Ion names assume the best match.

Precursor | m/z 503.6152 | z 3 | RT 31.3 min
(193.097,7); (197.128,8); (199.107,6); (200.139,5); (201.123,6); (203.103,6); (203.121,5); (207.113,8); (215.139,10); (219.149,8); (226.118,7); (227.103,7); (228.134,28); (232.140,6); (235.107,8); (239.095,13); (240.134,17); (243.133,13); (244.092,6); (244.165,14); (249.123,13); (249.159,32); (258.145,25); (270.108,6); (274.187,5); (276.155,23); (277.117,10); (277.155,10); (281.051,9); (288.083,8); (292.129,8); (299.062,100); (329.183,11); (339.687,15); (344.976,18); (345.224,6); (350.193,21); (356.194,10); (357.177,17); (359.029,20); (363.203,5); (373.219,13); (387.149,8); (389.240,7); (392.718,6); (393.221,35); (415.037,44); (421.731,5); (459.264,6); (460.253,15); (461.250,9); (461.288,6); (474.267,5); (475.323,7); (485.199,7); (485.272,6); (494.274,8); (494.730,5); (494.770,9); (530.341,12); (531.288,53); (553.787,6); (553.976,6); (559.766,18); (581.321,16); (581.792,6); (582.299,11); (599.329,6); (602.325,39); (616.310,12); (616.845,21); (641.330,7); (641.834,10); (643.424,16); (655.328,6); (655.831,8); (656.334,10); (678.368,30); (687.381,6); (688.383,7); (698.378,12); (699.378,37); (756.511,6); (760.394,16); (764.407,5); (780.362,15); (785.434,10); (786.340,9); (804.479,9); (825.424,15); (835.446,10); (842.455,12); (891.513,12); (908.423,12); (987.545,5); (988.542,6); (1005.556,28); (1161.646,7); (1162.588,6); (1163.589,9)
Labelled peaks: 249.159 = a_2, 277.155 = b_2, 475.323 = y_4, 494.274 = y_9-18^2, 494.770 = y_9-17^2, 581.321 = y_11^2, 616.845 = y_12^2, 698.378 = y_13^2, 804.479 = y_7, 891.513 = y_8, 987.545 = y_9-18, 988.542 = y_9-18 M+1, 1005.556 = y_9, 1161.646 = y_11
Assignment: IYAGVNSSLESIKK
Reliability: strong, 90%
Modifications: none
Monoisotopic mass: 1507.8246 Da
Cleavages seen: 7 of 13
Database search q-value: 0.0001
Measured neutral mass: 1507.824 Da

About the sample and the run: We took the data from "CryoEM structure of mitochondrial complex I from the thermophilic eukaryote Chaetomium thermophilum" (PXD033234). Species sampled: Thermochaetoides thermophila. Digestion of the proteins employed trypsin. The instrument was Orbitrap Fusion Lumos, and the fragmentation method was HCD.